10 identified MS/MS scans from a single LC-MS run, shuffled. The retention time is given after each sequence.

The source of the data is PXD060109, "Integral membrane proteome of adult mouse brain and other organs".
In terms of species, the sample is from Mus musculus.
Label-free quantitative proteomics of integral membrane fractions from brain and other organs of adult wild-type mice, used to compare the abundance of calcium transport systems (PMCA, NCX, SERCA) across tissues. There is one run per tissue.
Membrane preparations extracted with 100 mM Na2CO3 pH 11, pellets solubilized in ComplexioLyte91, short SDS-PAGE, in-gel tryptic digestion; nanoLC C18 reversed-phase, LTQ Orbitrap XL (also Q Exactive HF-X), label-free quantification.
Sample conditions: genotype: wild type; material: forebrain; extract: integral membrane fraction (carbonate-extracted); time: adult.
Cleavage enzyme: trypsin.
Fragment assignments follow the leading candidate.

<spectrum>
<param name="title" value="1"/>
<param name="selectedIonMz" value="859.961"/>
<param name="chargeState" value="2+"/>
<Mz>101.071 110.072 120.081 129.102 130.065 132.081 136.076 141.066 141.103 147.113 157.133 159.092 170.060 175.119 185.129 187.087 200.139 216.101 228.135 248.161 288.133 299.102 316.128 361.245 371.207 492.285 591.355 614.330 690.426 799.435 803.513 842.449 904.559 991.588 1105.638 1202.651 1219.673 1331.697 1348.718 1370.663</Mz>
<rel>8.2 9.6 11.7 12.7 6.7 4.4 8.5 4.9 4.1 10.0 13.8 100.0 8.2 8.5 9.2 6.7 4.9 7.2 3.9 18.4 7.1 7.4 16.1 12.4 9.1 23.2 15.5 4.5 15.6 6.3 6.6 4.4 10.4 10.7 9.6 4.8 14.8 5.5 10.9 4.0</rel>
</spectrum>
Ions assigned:
147.113,y1+
248.161,y2+
361.245,y3+
492.285,y4+
591.355,y5+
690.426,y6+
803.513,y7+
904.559,y8+
991.588,y9+
1105.638,y10+
1219.673,y11+
1348.718,y12+
185.129,b2+
371.207,b3+
129.102,y1-H2O+
1202.651,y11-NH3+
1331.697,y12-NH3+
157.133,a2+
288.133,int(WE-CO)
316.128,int(WE)
159.092,imm(W)
Match: ALWENNSTIVVMLTK (99%)
Eluted at 129.8 min

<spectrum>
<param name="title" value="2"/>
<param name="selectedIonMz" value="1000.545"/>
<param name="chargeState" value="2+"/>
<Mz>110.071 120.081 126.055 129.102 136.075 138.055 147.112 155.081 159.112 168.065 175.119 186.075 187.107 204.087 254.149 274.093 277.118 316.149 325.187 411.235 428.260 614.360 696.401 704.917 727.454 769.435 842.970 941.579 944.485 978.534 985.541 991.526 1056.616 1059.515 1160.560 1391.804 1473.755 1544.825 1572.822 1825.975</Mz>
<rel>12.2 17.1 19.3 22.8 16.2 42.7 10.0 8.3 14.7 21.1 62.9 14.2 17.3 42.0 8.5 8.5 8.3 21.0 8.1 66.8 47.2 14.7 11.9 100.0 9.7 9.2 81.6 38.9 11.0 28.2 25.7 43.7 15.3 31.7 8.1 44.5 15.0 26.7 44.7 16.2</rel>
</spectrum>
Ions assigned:
175.119,y1+
428.260,y4+
614.360,y6+
727.454,y7+
941.579,y9+
1056.616,y10+
704.917,y13++
769.435,y14++
842.970,y15++
187.107,b2+
316.149,b3+
944.485,b8+
1059.515,b9+
1160.560,b10+
1473.755,b13+
1572.822,b14+
1825.975,b17+
411.235,y4-NH3+
1391.804,y13-NH3+
696.401,y13-NH3++
159.112,a2+
1544.825,a14+
991.526,prec-H2O++
155.081,int(PG)
254.149,int(VPG)
277.118,int(EF)
120.081,imm(F)
Match: SVEFEPVRDTLLSVPGVR (99%)
Eluted at 118.3 min

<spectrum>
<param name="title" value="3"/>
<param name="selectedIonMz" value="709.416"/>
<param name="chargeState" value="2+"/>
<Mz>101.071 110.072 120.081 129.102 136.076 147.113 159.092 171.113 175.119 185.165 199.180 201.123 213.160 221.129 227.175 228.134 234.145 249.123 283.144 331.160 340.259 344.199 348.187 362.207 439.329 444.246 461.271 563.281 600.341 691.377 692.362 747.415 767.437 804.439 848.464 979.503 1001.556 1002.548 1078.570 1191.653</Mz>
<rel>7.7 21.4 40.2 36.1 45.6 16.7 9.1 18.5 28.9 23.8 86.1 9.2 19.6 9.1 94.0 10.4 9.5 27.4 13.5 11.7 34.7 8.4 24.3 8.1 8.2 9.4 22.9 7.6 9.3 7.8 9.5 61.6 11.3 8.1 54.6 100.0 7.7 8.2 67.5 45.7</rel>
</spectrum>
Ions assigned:
175.119,y1+
747.415,y6+
848.464,y7+
979.503,y8+
1078.570,y9+
1191.653,y10+
227.175,b2+
340.259,b3+
439.329,b4+
199.180,a2+
185.165,int(IV-CO)
213.160,int(IV)
344.199,int(IVM)
362.207,int(YVV)
136.076,imm(Y)
Match: LIIVMTPNYVVR (99%)
Eluted at 111.7 min

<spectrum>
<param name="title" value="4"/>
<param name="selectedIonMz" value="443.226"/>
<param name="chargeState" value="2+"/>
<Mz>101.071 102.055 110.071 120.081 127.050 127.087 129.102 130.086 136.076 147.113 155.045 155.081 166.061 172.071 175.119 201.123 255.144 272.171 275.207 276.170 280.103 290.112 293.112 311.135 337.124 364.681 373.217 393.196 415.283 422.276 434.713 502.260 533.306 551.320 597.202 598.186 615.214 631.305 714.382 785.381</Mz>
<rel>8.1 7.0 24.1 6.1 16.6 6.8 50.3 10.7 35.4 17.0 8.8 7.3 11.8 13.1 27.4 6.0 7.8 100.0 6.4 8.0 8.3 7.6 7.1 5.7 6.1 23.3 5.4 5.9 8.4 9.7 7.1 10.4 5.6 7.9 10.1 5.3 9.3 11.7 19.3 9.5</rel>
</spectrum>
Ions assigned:
147.113,y1+
275.207,y2+
422.276,y3+
551.320,y4+
714.382,y5+
172.071,b2+
129.102,y1-H2O+
130.086,y1-NH3+
533.306,y4-H2O+
155.045,b2-NH3+
434.713,prec-NH3++
102.055,imm(E)
120.081,imm(F)
136.076,imm(Y)
Match: GNYEFKK (99%)
Eluted at 29.7 min

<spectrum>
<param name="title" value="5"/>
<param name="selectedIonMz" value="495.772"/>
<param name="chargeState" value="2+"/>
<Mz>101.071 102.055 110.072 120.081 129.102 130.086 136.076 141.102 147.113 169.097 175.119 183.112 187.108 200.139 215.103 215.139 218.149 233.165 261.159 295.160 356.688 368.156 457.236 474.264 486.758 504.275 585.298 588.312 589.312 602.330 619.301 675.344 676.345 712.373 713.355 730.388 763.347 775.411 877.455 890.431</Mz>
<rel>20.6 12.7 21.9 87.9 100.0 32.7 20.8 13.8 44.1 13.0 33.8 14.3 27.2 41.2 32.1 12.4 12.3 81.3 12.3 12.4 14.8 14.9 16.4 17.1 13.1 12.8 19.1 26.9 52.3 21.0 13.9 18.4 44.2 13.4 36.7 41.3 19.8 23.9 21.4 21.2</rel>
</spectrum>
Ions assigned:
147.113,y1+
218.149,y2+
474.264,y4+
602.330,y5+
730.388,y6+
877.455,y7+
261.159,b2+
129.102,y1-H2O+
130.086,y1-NH3+
200.139,y2-H2O+
457.236,y4-NH3+
585.298,y5-NH3+
713.355,y6-NH3+
233.165,a2+
486.758,prec-H2O++
101.071,imm(Q)
120.081,imm(F)
Match: LFQQQQAK (99%)
Eluted at 33.2 min

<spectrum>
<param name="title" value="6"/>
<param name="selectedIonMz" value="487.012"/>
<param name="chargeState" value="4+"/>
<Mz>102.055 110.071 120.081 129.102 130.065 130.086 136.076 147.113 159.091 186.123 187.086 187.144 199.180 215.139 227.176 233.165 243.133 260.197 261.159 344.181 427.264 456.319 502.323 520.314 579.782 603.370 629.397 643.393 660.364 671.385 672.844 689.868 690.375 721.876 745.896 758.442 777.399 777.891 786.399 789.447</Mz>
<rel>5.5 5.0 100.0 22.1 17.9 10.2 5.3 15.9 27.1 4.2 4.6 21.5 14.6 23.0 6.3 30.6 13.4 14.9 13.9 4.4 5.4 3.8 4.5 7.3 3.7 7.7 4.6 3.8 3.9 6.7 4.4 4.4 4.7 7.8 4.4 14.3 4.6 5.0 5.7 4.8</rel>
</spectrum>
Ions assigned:
147.113,y1+
260.197,y2+
187.144,y3++
520.314,y4+
579.782,y9++
721.876,y12++
786.399,y13++
261.159,b2+
129.102,y1-H2O+
130.086,y1-NH3+
456.319,y4-CH4SO+
777.399,y13-H2O++
777.891,y13-NH3++
233.165,a2+
186.123,int(GK)
199.180,int(LL-CO)
215.139,int(LE-CO)
227.176,int(LL)
243.133,int(LE)
102.055,imm(E)
110.071,imm(H)
120.081,imm(F)
159.091,imm(W)
Match: FLLEVGKHDEAWM(ox)ILK (99%)
Eluted at 114.3 min

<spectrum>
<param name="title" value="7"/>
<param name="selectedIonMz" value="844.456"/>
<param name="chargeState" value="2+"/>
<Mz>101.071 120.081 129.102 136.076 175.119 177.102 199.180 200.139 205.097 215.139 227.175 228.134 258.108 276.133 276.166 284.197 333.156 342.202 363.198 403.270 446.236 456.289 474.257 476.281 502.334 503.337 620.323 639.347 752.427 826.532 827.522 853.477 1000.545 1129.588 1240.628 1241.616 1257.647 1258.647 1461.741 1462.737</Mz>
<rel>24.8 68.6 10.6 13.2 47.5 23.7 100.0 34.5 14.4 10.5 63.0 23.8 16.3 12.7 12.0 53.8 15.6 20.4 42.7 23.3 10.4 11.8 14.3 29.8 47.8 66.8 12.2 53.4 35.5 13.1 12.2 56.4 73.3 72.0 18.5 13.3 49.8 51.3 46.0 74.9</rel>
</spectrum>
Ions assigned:
175.119,y1+
276.166,y2+
363.198,y3+
476.281,y4+
639.347,y5+
752.427,y6+
853.477,y7+
1000.545,y8+
1129.588,y9+
1257.647,y10+
1461.741,y12+
227.175,b2+
284.197,b3+
1240.628,y10-NH3+
620.323,y10-H2O++
199.180,a2+
177.102,int(GF-CO)
205.097,int(GF)
215.139,int(TL)
258.108,int(QE)
276.133,int(FQ)
333.156,int(GFQ)
446.236,int(LGFQ)
101.071,imm(Q)
120.081,imm(F)
136.076,imm(Y)
1258.647,y10+ isotope
1462.737,y12+ isotope
Match: LLGFQEFTLYLSTR (99%)
Eluted at 138.4 min

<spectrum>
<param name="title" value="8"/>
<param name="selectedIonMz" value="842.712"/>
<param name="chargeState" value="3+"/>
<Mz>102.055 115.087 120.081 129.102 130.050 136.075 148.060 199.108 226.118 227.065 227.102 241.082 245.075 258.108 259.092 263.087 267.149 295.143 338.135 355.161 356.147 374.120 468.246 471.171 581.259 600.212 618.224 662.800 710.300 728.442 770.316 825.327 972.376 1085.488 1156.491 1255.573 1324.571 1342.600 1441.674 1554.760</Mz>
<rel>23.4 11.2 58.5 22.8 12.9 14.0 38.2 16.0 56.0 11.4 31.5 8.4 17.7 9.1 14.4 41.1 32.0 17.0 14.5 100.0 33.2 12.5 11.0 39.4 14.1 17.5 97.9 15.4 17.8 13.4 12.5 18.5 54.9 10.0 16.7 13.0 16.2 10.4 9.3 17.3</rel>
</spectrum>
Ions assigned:
148.060,y1+
263.087,y2+
618.224,y5+
972.376,y8+
295.143,b2+
770.316,b6+
1156.491,b9+
1255.573,b10+
1342.600,b11+
1441.674,b12+
1554.760,b13+
130.050,y1-H2O+
245.075,y2-H2O+
374.120,y3-H2O+
600.212,y5-H2O+
1324.571,b11-H2O+
662.800,b11-H2O++
267.149,a2+
199.108,int(EP-CO)
226.118,int(PQ)
227.102,int(EP)
241.082,int(EE-H2O)
258.108,int(QE)
259.092,int(EE)
338.135,int(EPE-H2O)
355.161,int(PQE)
356.147,int(EPE)
468.246,int(LPQE)
471.171,int(PEED)
581.259,int(PQEPE)
710.300,int(PQEPEE)
102.055,imm(E)
120.081,imm(F)
Match: FFSDC(cam)LKEEVSVLPQEPEEDE (99%)
Eluted at 121.3 min

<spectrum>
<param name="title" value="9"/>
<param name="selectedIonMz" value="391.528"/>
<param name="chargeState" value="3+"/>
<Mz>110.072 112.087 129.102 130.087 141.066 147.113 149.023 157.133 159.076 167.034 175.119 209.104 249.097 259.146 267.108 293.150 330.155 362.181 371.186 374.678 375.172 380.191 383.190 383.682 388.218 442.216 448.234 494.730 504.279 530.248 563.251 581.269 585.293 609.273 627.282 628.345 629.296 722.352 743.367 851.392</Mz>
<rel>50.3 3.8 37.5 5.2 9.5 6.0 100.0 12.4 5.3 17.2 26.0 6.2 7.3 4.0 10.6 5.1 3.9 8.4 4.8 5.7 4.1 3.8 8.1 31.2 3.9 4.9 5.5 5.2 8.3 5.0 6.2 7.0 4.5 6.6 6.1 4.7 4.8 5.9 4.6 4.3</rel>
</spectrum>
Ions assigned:
175.119,y1+
448.234,y3+
585.293,y4+
293.150,y4++
722.352,y5+
851.392,y6+
494.730,y7++
330.155,y7+++
530.248,y8++
157.133,a2+
110.072,imm(H)
112.087,imm(R-NH3)
Match: LAHEHHC(cam)LR (99%)
Eluted at 16.2 min

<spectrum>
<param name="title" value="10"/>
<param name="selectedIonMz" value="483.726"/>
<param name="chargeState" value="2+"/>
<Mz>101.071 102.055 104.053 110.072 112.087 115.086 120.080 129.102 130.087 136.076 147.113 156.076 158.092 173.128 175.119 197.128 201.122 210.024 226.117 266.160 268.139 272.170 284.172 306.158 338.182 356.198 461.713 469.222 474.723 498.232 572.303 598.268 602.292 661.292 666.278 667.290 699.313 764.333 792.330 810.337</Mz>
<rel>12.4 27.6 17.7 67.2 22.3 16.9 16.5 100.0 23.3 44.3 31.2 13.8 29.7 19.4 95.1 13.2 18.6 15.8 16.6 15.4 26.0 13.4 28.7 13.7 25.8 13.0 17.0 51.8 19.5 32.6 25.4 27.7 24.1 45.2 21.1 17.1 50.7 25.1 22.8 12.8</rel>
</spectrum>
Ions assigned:
175.119,y1+
306.158,y2+
469.222,y3+
598.268,y4+
699.313,y5+
268.139,b2+
498.232,b4+
661.292,b5+
792.330,b6+
158.092,y1-NH3+
764.333,a6+
474.723,prec-H2O++
101.071,imm(Q)
102.055,imm(E)
104.053,imm(M)
112.087,imm(R-NH3)
136.076,imm(Y)
Match: (pyro)-QRTEYMR (99%)
Eluted at 37.6 min